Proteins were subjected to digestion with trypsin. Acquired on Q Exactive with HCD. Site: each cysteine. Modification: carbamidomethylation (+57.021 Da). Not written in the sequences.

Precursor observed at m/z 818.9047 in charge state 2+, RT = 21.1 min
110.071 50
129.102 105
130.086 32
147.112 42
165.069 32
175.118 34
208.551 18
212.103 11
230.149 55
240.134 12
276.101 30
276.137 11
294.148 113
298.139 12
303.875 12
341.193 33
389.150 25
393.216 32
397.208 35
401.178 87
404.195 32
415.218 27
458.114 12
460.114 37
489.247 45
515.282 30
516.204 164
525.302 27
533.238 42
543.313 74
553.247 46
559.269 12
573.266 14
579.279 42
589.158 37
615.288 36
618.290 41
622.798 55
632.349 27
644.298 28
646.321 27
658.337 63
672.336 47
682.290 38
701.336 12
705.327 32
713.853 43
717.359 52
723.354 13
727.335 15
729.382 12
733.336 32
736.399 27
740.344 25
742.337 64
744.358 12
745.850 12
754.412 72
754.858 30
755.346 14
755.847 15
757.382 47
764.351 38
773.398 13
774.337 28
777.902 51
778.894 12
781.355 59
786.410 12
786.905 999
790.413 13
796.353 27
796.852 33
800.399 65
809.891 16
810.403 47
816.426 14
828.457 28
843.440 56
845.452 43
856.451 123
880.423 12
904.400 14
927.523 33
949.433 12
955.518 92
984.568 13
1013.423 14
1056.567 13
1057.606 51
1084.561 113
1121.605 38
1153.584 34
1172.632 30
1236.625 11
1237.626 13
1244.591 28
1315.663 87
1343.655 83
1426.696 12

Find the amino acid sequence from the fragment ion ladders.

A neutral mass of 1635.795 Da follows from the precursor at m/z 818.9047 with charge 2+.

From a start of water plus a proton (19.018), the y ions read from the C-terminal end:
y1 147.112: +128.094 = K
y2 294.148: +147.036 = M(+15.99)
y3 393.216: +99.068 = V
y4 553.247: +160.031 = C(+57.02)
y5 682.290: +129.043 = E
y6 781.355: +99.065 = V
y7 880.423: +99.068 = V
y9 1121.605: +241.182 = a gap consistent with K + L/I
y10 1236.625: +115.020 = D
MH+ exceeds the last y ion by 400.18, corresponding to an unresolved gap

In the b series, reading runs from the N-terminus and begins at a proton (1.007):
b(n) 401.178: +400.171 = an unresolved gap
b(n) 516.204: +115.026 = D
b(n) 644.298: +128.094 = K
b(n) 757.382: +113.084 = L/I
b(n) 856.451: +99.069 = V
b(n) 955.518: +99.067 = V
b(n) 1084.561: +129.043 = E
b(n) 1244.591: +160.030 = C(+57.02)
b(n) 1343.655: +99.064 = V
Delta mass, final b ion to full peptide (MH+ minus water): 275.14 = a gap consistent with F + Q, or K + M(+15.99)

What the steps support is (400.171 Da)DKLVVECVM[Oxidation]K; they leave the rest open. Any L could be I.

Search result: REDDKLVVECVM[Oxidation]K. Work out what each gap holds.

RED weighs 400.171, for the gap of 400.171.
Total: 1635.796 Da calculated, 1635.795 Da from the precursor.

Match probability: 99%
Annotated peaks: 786.905 [precursor-CH4SO++] | 516.204 [b(4)] | 856.451 [b(7)] | 294.148 [y(2)] | 1084.561 [b(9)] | 129.102 [y(1)-H2O] | 955.518 [b(8)] | 401.178 [b(3)] | 1315.663 [a(11)] | 1343.655 [b(11)] | 781.355 [y(6)] | 230.149 [y(2)-CH4SO] | 622.798 [b(10)++] | 717.359 [y(6)-CH4SO] | 1057.606 [y(9)-CH4SO] | 757.382 [b(6)] | 672.336 [b(11)++] | 553.247 [y(4)] | 489.247 [y(4)-CH4SO] | 147.112 [y(1)] | 618.290 [y(5)-CH4SO] | 1121.605 [y(9)] | 682.290 [y(5)] | 927.523 [a(8)] | 393.216 [y(3)] | 130.086 [y(1)-NH3] | 1172.632 [y(10)-CH4SO] | 828.457 [a(7)] | 1244.591 [b(10)] | 644.298 [b(5)] | 389.150 [internal VEC] | 809.891 [precursor-H2O++] | 816.426 [y(7)-CH4SO] | 1056.567 [a(9)] | 1237.626 [y(10) iso1] | 1426.696 [b(12)-CH4SO] | 880.423 [y(7)] | 745.850 [b(12)++] | 729.382 [a(6)] | 1236.625 [y(10)] | 276.137 [y(2)-H2O]